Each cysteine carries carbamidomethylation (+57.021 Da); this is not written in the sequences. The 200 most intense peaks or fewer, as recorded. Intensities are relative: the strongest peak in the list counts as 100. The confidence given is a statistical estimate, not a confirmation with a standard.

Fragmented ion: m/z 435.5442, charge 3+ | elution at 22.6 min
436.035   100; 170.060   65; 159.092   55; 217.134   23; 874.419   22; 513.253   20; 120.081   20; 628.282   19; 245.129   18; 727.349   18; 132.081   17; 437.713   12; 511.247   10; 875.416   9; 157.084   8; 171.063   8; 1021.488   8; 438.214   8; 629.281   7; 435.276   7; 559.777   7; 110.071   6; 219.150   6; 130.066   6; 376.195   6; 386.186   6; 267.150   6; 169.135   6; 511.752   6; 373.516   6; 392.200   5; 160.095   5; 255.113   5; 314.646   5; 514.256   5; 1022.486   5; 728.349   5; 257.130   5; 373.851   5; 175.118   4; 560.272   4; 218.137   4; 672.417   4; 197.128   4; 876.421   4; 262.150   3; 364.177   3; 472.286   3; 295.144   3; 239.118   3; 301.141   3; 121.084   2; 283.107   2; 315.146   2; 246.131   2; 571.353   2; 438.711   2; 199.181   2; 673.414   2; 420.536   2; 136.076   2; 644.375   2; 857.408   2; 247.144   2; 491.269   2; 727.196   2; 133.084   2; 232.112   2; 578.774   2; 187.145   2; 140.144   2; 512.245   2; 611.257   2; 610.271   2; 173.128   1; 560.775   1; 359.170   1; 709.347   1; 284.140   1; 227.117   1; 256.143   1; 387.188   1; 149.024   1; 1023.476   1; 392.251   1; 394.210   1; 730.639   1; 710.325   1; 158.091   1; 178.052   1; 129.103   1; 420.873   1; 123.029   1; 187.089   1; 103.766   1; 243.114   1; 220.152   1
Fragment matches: 175.118 is y1, 262.150 is y2, 376.195 is y3, 513.253 is y4, 257.130 is y4^2+, 628.282 is y5, 314.646 is y5^2+, 727.349 is y6, 364.177 is y6^2+, 874.419 is y7, 437.713 is y7^2+, 1021.488 is y8, 511.247 is y8^2+, 559.777 is y9^2+, 373.516 is y9^3+, 284.140 is b2, 158.091 is y1-17, 359.170 is y3-17, 610.271 is y5-18, 611.257 is y5-17, 710.325 is y6-17, 256.143 is a2, 217.134 is int. PF-28, 219.150 is int. FV-28, 245.129 is int. PF, 247.144 is int. FV, 267.150 is int. FF-28, 295.144 is int. FF, 392.200 is int. PFF, 491.269 is int. PFFV, 110.071 is imm. H, 120.081 is imm. F, 159.092 is imm. W, 121.084 is imm. F isotope, 160.095 is imm. W isotope, 218.137 is int. PF-28 isotope, 220.152 is int. FV-28 isotope, 246.131 is int. PF isotope, 315.146 is y5^2+ isotope, 373.851 is y9^3+ isotope, 438.214 is y7^2+ isotope, 511.752 is y8^2+ isotope, 514.256 is y4 isotope, 629.281 is y5 isotope, 728.349 is y6 isotope, 875.416 is y7 isotope, 876.421 is y7 2nd isotope, 1022.486 is y8 isotope
Likeliest peptide: WPFFVDHNSR
Probability correct: 0.99
Other possibilities: n/a
Elemental formula: C62H81N17O15
Monoisotopic mass: 1303.6098 Da
Matched intensity: 56%
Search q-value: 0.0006
Protein match: BAG family molecular chaperone regulator 3 (BAG3, O95817)
Residues: 36-45
Taxon: Homo sapiens
Observed mass: 1303.611 Da

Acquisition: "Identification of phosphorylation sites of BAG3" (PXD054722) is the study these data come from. Sample: Homo sapiens. Conditions of this sample: strain: HEK293; material: cells; genotype: BAG3-FLAG + empty Myc vector; extract: anti-FLAG immunoprecipitate, BAG3 gel band, trypsin digest. enzyme=trypsin. Setup: Q Exactive, HCD.